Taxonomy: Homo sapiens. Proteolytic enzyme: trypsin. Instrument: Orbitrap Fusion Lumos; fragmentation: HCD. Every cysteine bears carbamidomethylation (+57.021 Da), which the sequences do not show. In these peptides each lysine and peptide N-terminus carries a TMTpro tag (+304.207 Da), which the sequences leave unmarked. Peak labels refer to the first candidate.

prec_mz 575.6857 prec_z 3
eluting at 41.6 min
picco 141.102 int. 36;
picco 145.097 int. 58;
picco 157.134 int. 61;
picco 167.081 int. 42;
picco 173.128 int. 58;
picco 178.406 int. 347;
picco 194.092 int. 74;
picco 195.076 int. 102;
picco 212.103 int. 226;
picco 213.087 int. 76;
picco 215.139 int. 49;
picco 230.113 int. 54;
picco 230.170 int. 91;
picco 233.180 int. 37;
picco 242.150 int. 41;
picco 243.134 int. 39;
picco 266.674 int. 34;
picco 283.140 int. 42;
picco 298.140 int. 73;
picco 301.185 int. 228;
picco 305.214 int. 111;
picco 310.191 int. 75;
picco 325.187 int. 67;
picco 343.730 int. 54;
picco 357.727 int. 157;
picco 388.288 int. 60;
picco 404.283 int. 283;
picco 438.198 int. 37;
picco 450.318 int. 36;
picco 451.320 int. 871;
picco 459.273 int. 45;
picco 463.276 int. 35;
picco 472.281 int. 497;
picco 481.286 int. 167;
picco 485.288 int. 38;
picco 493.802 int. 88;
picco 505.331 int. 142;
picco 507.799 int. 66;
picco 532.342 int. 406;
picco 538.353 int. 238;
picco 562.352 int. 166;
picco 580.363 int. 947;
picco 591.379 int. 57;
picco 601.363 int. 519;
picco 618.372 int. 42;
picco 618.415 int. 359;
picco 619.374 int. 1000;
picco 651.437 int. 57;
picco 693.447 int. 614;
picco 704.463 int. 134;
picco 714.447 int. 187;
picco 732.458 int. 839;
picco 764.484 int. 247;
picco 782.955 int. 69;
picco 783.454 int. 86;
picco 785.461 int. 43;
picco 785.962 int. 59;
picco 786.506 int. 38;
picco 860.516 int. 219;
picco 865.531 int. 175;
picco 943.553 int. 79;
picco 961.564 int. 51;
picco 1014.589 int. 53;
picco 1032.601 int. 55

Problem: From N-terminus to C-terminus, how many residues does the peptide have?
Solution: It has 10 residues.

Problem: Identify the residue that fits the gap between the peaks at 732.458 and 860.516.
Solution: The difference is 128.058, which corresponds to glutamine (Q), residue mass 128.059.

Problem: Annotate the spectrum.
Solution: 451.320 [y1 +K] | 580.363 [y2 +E] | 693.447 [y3 +L] | 764.484 [y4 +A] | 865.531 [y5 +T] | 404.283 [b1 +V] | 532.342 [b2 +Q] | 619.374 [b3 +S] | 732.458 [b4 +L] | 860.516 [b5 +Q] | 961.564 [b6 +T] | 1032.601 [b7 +A] | 562.352 [y2-H2O] | 601.363 [b3-H2O] | 714.447 [b4-H2O] | 943.553 [b6-H2O] | 1014.589 [b7-H2O] | 591.379 [a3] | 704.463 [a4] | 212.103 [int(QT-H2O)] | 215.139 [int(LE-CO)] | 230.113 [int(QT)] | 242.150 [int(LQ)] | 243.134 [int(LE)] | 305.214 [whole tag]

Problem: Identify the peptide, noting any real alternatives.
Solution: VQSLQTALEK
Match probability: 0.99